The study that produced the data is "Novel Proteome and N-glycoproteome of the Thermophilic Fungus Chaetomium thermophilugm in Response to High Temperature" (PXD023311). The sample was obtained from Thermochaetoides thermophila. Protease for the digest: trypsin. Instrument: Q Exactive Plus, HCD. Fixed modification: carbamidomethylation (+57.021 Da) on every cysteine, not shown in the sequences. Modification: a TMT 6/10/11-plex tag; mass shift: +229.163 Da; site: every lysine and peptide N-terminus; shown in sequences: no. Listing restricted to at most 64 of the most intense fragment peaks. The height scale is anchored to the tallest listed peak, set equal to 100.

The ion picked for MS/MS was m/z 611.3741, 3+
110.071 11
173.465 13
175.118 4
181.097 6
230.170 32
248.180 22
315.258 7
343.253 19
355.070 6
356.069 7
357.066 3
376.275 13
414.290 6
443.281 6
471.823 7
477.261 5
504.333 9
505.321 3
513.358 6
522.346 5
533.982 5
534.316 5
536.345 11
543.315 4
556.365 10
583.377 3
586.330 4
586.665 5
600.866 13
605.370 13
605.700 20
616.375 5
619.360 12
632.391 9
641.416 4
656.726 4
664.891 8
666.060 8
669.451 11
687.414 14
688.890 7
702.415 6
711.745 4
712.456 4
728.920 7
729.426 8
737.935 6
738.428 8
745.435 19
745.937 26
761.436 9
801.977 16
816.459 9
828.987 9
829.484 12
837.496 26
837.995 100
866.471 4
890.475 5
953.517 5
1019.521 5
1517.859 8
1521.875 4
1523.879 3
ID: ILKEEEQQK
Probability: 99%
Also possible: none found
Modified residues: only the fixed ones
Molecular formula: C73[13C]12H145N16[15N]3O24
Mass error: -1.0 ppm
Bonds covered: 8 of 8
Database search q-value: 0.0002
From protein: Acylglycerone-phosphate reductase-like protein (CTHT_0037250, G0S7W7)
Protein positions: 290-298
Assignments:
  376.275 y1
  504.333 y2
  632.391 y3
  761.436 y4
  890.475 y5
  1019.521 y6
  688.890 y7++
  745.435 y8++
  343.253 b1
  471.823 b4++
  536.345 b5++
  600.866 b6++
  664.891 b7++
  728.920 b8++
  315.258 a1
  605.370 precursor-H2O+++
  605.700 precursor-NH3+++
  230.170 cleaved tag
  729.426 b8++ 13C
  745.937 y8++ 13C